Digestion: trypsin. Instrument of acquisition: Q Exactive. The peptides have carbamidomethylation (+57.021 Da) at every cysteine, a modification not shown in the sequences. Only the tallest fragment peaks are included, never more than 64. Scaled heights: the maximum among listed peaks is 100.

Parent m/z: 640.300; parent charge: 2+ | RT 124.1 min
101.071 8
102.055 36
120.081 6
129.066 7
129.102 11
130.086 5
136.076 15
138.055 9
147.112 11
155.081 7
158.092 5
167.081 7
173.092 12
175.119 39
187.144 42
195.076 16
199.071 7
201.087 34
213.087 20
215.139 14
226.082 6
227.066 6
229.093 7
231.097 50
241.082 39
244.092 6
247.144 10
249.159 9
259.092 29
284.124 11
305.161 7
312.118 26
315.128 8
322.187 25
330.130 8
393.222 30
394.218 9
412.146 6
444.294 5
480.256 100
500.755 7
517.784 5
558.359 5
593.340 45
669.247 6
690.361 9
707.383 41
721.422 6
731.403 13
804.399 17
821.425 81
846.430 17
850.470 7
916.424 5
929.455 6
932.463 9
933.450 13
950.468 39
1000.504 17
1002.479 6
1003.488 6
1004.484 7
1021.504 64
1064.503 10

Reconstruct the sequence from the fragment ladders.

The precursor sits at m/z 640.300 with charge 2+, so the neutral mass is 1278.585 Da.

We read the y series from the C-terminus, starting from water plus a proton (19.018):
y1 175.119: +156.101 = R
y2 322.187: +147.068 = F
y3 393.222: +71.035 = A
y4 480.256: +87.034 = S
y5 593.340: +113.084 = L/I
y6 707.383: +114.043 = N
y7 821.425: +114.042 = N
y8 950.468: +129.043 = E
y9 1021.504: +71.036 = A
Going from the last y ion to the whole peptide (MH+): 258.09 = a gap consistent with E + E

b ions, from the N-terminus, starting at a proton (1.007):
b2 259.092: +258.085 = a gap consistent with E + E
b3 330.130: +71.038 = A

These singly charged ions give only part of the sequence: [gap 258.085]AENNLSAFR. L is written for L/I.

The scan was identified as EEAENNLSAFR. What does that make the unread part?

258.085 = EE (calculated 258.085)
The whole peptide comes to 1278.584 Da, against 1278.585 measured.

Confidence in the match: 0.99
Identified fragments:
* 102.06 = a1
* 120.08 = F immonium
* 158.09 = y1-NH3
* 173.09 = int(EA-CO)
* 175.12 = y1
* 201.09 = int(EA)
* 226.08 = int(EN-H2O)
* 229.09 = int(NN)
* 231.10 = a2
* 241.08 = b2-H2O
* 244.09 = int(EN)
* 259.09 = b2
* 305.16 = y2-NH3
* 312.12 = b3-H2O
* 315.13 = int(AEN)
* 322.19 = y2
* 330.13 = b3
* 393.22 = y3
* 480.26 = y4
* 593.34 = y5
* 669.25 = b6-H2O
* 690.36 = y6-NH3
* 707.38 = y6
* 804.40 = y7-NH3
* 821.43 = y7
* 932.46 = y8-H2O
* 933.45 = y8-NH3
* 950.47 = y8
* 1003.49 = y9-H2O
* 1004.48 = y9-NH3
* 1021.50 = y9